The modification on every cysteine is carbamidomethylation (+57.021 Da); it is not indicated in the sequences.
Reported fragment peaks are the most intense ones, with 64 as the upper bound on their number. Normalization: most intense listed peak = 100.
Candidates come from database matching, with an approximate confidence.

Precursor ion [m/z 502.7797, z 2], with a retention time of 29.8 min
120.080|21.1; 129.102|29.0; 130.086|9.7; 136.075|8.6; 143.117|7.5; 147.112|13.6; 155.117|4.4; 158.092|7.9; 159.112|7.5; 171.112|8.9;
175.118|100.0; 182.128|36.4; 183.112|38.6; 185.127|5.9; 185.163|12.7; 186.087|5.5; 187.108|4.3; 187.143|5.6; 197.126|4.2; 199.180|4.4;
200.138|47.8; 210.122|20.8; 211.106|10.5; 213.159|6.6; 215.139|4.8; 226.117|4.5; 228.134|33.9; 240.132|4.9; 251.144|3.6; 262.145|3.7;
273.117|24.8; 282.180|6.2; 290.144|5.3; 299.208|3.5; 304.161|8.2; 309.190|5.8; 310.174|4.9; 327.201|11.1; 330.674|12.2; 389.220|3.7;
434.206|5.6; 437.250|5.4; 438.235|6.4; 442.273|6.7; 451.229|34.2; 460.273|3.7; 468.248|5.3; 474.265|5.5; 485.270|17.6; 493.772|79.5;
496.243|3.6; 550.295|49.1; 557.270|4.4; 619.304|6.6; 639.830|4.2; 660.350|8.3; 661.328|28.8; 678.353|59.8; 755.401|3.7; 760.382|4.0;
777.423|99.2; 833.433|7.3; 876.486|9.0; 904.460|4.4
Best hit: QVVQVFER
How sure: 99%
Molecular formula: C45H73N13O13 | Monoisotopic mass: 1003.5451 Da | Error: -0.2 ppm | Intensity explained: 66% | Cleavages seen: 7 of 7 | Protein: RAD50-interacting protein 1 (CELE_Y49E10.21, E1B6W2) | Taxon: Caenorhabditis elegans | Measured neutral mass: 1003.545 Da
Interpreted peaks: {"175.118": "y(1)", "777.423": "y(6)", "493.772": "precursor-H2O 2+", "678.353": "y(5)", "550.295": "y(4)", "200.138": "a(2)", "451.229": "y(3)", "228.134": "b(2)", "661.328": "y(5)-NH3", "120.080": "imm(F)", "210.122": "b(2)-H2O", "330.674": "y(5)-H2O 2+", "327.201": "b(3)", "211.106": "b(2)-NH3", "876.486": "y(7)", "660.350": "y(5)-H2O", "304.161": "y(2)", "158.092": "y(1)-NH3", "438.235": "b(4)-NH3", "309.190": "b(3)-H2O", "434.206": "y(3)-NH3", "474.265": "int VQVF", "437.250": "b(4)-H2O", "310.174": "b(3)-NH3", "299.208": "a(3)"}

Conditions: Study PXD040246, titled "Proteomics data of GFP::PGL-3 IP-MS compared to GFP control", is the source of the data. The biological material was derived from Caenorhabditis elegans. The sample: material: embryos; treatment: heat stress (26 °C); extract: GFP-Trap immunoprecipitation. Cleaved with trypsin. Instrument = Orbitrap Exploris 480; fragmentation = HCD.